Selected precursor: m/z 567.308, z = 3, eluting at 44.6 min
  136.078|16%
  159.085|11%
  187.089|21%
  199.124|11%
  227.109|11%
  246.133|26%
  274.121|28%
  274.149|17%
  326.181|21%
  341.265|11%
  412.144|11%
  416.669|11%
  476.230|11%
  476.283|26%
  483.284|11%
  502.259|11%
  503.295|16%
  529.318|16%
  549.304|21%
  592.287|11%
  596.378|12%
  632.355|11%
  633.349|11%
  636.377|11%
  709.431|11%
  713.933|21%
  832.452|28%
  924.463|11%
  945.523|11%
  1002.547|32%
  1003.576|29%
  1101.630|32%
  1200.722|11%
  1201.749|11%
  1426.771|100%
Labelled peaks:
a(2) 246.133
b(2) 274.121
y(4) 503.295
y(5) 632.355
y(7) 832.452
y(8) 945.523
y(9) 1002.547
y(10) 1101.630
y(11) 1200.722
y(13) 1426.771
Potential peptides:
  SWPEVVGLSLEEAKR (99%)
Modified residues: none; Chemical formula: C76H122N20O24; Monoisotopic mass: 1698.8941 Da; Matched intensity: 45%; Backbone bonds with an ion: 8 of 14; Order not fixed by the main ion series: S1-W2, P3-E4, S9-L10, E12-R15

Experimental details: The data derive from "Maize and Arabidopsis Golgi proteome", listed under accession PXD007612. Species listed for the study: Arabidopsis thaliana and Zea mays. Digestion enzyme: trypsin. The spectra were recorded on TripleTOF 5600.